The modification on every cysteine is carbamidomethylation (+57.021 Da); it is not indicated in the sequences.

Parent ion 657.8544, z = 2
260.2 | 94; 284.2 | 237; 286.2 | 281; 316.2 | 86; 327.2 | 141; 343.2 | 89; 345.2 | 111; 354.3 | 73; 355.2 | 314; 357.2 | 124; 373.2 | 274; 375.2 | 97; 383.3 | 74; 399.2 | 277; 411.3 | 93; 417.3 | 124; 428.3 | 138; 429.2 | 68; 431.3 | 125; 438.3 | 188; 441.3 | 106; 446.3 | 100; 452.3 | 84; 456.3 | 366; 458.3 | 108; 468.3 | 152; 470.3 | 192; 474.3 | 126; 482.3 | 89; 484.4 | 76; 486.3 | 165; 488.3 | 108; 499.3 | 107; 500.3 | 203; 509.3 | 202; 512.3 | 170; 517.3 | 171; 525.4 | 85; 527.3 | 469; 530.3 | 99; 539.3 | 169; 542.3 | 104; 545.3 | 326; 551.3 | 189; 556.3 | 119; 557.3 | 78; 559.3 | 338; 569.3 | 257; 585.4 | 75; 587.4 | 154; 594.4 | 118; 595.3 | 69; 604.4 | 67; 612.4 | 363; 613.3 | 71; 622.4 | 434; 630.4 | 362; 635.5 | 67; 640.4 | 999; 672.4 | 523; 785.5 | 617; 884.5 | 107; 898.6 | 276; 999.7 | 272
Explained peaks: 431.3 y3, 559.3 y4, 672.4 y5, 785.5 y6, 898.6 y7, 999.7 y8, 316.2 b3, 417.3 b4, 530.3 b5, 884.5 b8, 286.2 y2-NH3, 542.3 y4-NH3, 399.2 b4-H2O, 512.3 b5-H2O
Peptide candidates:
1) DAETLLLQQQR (confidence 99%)
Monoisotopic mass: 1313.6939 Da | Intensity explained: 28% | Backbone bonds with an ion: 6 of 10 | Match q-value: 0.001 | Stretches of unproven order: D1-E3, Q9-R11

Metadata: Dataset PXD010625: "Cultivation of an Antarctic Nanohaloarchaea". Recorded for this sample: run type: fraction series; organism: Candidatus Nanohaloarchaeum antarcticus with Halorubrum lacusprofundi (enrichment co-culture); material: cells (whole cell protein extract); extract: SDS-PAGE gel slice, in-gel trypsin digest; fraction: gel slice 175-315 kDa. The proteins were cleaved with trypsin. Measured on Orbitrap Fusion Lumos. The fragment scans are low resolution (about ±0.5 m/z).